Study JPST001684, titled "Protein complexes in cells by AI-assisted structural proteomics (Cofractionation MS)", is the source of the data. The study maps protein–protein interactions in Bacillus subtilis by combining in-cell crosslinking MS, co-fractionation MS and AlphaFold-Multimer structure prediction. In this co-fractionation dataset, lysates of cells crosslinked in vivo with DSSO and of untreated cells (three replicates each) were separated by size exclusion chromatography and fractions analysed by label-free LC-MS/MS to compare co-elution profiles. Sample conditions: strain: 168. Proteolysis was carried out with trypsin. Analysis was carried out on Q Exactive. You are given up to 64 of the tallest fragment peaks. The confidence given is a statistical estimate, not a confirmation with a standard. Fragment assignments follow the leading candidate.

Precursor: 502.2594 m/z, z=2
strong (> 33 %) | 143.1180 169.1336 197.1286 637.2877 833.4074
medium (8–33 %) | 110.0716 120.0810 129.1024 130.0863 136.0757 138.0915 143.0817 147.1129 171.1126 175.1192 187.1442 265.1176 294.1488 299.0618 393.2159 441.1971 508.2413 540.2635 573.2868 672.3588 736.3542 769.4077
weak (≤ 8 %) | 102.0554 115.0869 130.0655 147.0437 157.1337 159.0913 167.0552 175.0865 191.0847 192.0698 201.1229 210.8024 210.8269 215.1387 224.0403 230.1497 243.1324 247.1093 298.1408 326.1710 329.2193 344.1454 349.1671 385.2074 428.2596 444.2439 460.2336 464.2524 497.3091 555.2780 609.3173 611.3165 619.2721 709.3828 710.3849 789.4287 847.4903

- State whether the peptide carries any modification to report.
  Yes, the peptide bears oxidation on M8.

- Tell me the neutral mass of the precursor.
  1002.504 Da, where the mass equals 2 times (m/z − 1.00728).

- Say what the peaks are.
  imm E (102.0554); y1-18 (129.1024); y1-17 (130.0863); a2 (143.1180); y1 (147.1129); b2 (171.1126); y2-64 (230.1497); y2 (294.1488); internal PVE (326.1710); y3-64 (329.2193); internal VED (344.1454); y3 (393.2159); internal PVED (441.1971); y4-64 (444.2439); y4 (508.2413); internal PVEDV (540.2635); y5-64 (573.2868); y5-18 (619.2721); y5 (637.2877); y6-64 (672.3588); y6 (736.3542); y7-64 (769.4077); y7 (833.4074)

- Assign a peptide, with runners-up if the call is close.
  GLPVEDVM(ox)K 0.99

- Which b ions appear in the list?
  b2.

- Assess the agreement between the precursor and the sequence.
  m/z calculated: 502.2601. Resulting error: -1.3 ppm.

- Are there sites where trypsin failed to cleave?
  Missed cleavages: none.

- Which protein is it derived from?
  Glutamyl-tRNA(Gln) amidotransferase subunit C (gatC, O06492), residues 71 to 79.